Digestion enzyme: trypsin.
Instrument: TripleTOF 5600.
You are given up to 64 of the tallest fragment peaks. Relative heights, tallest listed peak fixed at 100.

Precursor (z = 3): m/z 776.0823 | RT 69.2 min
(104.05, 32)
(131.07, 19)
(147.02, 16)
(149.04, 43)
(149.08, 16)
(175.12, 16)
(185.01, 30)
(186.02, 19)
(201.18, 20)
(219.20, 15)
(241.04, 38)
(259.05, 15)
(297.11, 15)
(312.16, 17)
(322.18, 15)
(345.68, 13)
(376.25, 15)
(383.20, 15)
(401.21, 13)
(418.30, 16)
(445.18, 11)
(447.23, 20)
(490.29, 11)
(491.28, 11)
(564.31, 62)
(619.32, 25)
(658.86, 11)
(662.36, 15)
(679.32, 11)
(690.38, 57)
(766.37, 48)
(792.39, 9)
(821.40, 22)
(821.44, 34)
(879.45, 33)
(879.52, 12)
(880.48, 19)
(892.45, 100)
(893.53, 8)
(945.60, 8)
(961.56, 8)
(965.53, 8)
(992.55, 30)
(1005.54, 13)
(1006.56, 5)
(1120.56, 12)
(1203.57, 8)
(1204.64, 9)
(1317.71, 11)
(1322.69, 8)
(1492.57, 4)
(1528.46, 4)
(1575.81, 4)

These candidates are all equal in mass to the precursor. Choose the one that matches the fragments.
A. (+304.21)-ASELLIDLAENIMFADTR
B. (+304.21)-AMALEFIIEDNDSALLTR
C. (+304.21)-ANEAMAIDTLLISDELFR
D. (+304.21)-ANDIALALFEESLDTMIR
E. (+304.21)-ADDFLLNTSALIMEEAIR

(+304.21)-ANEAMAIDTLLISDELFR, candidate C. In terms of matched b and y ions, the counts are 2 for A, 2 for B, 13 for C, 3 for D and 3 for E.

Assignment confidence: 0.99
Fragment matches:
* 892.45 = b6
* 564.31 = y4
* 690.38 = b4
* 766.37 = y6
* 879.45 = y7
* 104.05 = M immonium
* 992.55 = y8
* 619.32 = b3
* 821.40 = b5
* 175.12 = y1
* 376.25 = b1
* 1005.54 = b7
* 1120.56 = b8
* 490.29 = b2
* 1203.57 = b9-18